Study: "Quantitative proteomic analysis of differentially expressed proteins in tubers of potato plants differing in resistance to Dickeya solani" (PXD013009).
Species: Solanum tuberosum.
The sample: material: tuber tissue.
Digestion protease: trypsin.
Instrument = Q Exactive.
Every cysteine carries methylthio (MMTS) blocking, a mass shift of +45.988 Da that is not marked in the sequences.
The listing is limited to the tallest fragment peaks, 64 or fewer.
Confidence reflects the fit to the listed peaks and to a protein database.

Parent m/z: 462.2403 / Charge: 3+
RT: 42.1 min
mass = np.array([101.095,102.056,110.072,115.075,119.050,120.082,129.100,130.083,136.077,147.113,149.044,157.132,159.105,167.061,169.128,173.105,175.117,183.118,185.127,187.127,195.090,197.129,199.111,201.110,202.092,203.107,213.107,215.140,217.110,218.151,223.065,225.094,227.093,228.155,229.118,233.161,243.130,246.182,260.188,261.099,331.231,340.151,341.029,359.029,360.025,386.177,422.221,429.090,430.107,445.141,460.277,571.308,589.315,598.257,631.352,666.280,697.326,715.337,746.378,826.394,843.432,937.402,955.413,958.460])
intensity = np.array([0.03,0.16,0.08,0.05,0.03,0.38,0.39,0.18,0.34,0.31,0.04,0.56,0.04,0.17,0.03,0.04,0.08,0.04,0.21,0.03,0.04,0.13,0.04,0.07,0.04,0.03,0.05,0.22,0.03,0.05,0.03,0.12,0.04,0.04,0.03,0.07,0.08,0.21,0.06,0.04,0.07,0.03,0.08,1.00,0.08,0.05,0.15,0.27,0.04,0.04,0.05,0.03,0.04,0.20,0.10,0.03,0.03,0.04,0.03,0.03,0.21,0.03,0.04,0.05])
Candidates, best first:
1. ALEIDPDNRDVK (prob. 99%)
Modified residues: none
Chemical formula: C58H97N17O22
Calculated mass: 1383.6994 Da
Mass error: -0.2 ppm
Backbone bonds with an ion: 7 of 11
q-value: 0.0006
Order not shown by the fragments: A1-L2, E3-I4, N8-D10
Fragment ions: 102.056 [E immonium]; 147.113 [y(1)]; 157.132 [a(2)]; 185.127 [b(2)]; 246.182 [y(2)]; 386.177 [int DNR]; 422.221 [y(7)(2+)]; 598.257 [int PDNRD]; 631.352 [y(5)]; 697.326 [int PDNRDV]; 746.378 [y(6)]; 843.432 [y(7)]; 958.460 [y(8)]